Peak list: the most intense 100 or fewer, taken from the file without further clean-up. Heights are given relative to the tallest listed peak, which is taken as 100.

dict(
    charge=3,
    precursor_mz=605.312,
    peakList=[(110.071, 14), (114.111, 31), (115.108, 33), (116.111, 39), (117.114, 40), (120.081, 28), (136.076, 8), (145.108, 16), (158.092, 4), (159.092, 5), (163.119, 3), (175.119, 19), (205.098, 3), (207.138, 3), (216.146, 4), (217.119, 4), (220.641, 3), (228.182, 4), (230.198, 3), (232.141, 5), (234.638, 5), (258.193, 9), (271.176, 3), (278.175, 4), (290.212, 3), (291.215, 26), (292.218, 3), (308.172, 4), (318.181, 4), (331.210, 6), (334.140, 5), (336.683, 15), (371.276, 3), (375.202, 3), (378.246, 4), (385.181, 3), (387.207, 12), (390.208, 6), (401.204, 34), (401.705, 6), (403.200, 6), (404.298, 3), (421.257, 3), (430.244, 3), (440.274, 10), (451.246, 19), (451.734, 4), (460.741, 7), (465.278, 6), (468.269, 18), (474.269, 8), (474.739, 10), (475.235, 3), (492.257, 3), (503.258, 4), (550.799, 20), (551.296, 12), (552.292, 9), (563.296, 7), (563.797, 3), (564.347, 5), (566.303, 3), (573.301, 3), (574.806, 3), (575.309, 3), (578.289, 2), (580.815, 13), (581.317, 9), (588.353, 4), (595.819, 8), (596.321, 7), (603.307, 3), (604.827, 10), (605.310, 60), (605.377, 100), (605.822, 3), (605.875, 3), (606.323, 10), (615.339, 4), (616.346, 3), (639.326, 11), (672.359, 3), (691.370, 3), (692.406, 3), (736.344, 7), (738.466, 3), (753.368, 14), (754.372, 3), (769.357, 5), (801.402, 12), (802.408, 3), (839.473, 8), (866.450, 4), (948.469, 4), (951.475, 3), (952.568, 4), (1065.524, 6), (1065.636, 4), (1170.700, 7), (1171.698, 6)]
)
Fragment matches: 605.31 is precursor+++; 117.11 is reporter ion; 116.11 is reporter ion; 401.20 is b6++; 115.11 is reporter ion; 114.11 is reporter ion; 120.08 is F immonium; 291.22 is y1+; 451.25 is y2+; 468.27 is b3+; 145.11 is intact tag; 336.68 is b5++; 753.37 is y5+; 110.07 is H immonium; 801.40 is b6+; 639.33 is y4+; 474.74 is b7++; 440.27 is a3+; 552.29 is y3+; 736.34 is y5-NH3+; 401.71 is b6++ isotope; 331.21 is b2+; 232.14 is b1+; 334.14 is internal FGE; 234.64 is b3++; 308.17 is b4++; 866.45 is y6+; 948.47 is b7+; 615.34 is b4+; 672.36 is b5+; 802.41 is b6+ isotope; 292.22 is y1+ isotope; 754.37 is y5+ isotope; 205.10 is internal FG; 375.20 is internal FLN; 616.35 is b4+ isotope
Plausible peptides:
#1 [iTRAQ4plex]-SVHFGEFLNSTC[Carbamidomethyl]K[iTRAQ4plex]: 99%
Modified residues: an iTRAQ 4-plex tag on the N-terminus, carbamidomethylation on C12 and an iTRAQ 4-plex tag on K13; Molecular formula: C75[13C]6H124N20[15N]2O23S; Monoisotopic mass: 1812.9072 Da; Bonds covered: 12 of 12; Protein: Maestro heat-like repeat-containing protein family member 1 (Mroh1, E0CZ22); Protein positions: 1542-1554; Organism: Mus musculus; Neutral mass: 1812.914 Da

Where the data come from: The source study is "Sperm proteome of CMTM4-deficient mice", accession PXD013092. This sample is of Mus musculus origin. Conditions of this sample: material: sperm; itraq mix: Cmtm4 knockout and wild type. Digestion enzyme: trypsin. The instrument used was Q Exactive.